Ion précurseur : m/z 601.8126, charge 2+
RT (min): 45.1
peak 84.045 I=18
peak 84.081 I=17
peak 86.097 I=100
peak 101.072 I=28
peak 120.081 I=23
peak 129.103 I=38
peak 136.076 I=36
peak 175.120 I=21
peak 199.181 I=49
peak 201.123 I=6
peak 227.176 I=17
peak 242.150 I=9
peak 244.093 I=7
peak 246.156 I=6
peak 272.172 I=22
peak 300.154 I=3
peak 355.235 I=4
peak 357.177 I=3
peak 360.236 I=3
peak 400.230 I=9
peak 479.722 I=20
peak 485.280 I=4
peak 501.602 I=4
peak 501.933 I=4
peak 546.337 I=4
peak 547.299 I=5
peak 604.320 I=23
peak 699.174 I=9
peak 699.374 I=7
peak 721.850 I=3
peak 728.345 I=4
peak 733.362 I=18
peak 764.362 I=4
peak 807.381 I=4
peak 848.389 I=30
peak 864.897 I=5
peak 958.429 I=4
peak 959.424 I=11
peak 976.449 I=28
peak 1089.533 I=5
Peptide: ILQDEGFQPR
Probability correct: 0.99
Modified residues: none; Molecular formula: C53H83N15O17; Theoretical neutral mass: 1201.6091 Da; Intensity explained: 74%; Bond coverage: 9 of 9; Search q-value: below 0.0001; From protein: LINE-1 type transposase domain-containing protein 1 (L1td1, Q587J6); Position in protein: 731-740; Measured neutral mass: 1201.611 Da
Assignments:
Imm-E-H2O: 84.045
Imm-L/I: 86.097
Imm-Q: 101.072
Imm-F: 120.081
y1: 175.120
a2: 199.181
b2: 227.176
internal LQ: 242.150
internal QD: 244.093
y2: 272.172
b3: 355.235
internal LQD: 357.177
y3: 400.230
y8-H2O(2+): 479.722
y4: 547.299
y5: 604.320
y6: 733.362
y7: 848.389
y8-H2O: 958.429
y8-NH3: 959.424
y8: 976.449
y9: 1089.533

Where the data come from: The sample was prepared from Mus musculus. Conditions of this sample: material: nuclear extract; extract: GFP-trap immunoprecipitate. The proteins were cleaved with trypsin. Which instrument and fragmentation? Q Exactive HF-X and HCD.